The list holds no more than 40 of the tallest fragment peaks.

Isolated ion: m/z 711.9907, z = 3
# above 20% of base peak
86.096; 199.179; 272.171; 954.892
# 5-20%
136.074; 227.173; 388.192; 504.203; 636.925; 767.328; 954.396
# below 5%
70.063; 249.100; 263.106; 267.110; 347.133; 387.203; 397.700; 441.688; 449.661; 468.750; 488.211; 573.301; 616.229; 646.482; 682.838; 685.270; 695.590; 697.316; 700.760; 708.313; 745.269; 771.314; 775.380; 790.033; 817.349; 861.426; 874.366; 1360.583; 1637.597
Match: LIC(cam)DVFNTSTGEPFSGDPR and a sodium ion in place of a proton (+21.982 Da), position not fixed by the fragments
How sure: tentative
Measured neutral mass: 2132.950 Da
Marked peaks:
272.171 → y_2
775.380 → y_7
388.192 → y_7^2
767.328 → y_14^2
874.366 → y_16^2
954.396 → y_17^2
227.173 → b_2
387.203 → b_3
199.179 → a_2
488.211 → int(IC(cam)DV)
504.203 → int(PFSGD)
70.063 → P immonium
86.096 → L/I immonium
954.892 → y_17^2 isotope

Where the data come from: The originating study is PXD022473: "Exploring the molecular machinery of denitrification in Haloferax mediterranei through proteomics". The biological material was derived from Haloferax mediterranei ATCC 33500. Sample details: strain: R-4 (ATCC 33500); material: membrane fraction (detergent micelles); genotype: wild type; treatment: anaerobic with 50 mM nitrate (denitrifying); time: 6 days anaerobic incubation; medium: 20% salt water with 0.5% yeast extract; extract: Triton X-100 solubilised membrane proteins; method: reversed-phase peptide LC, positive ESI QTOF, Auto MS/MS. Peptides were produced with trypsin as the protease. Method used for fragmentation: CID.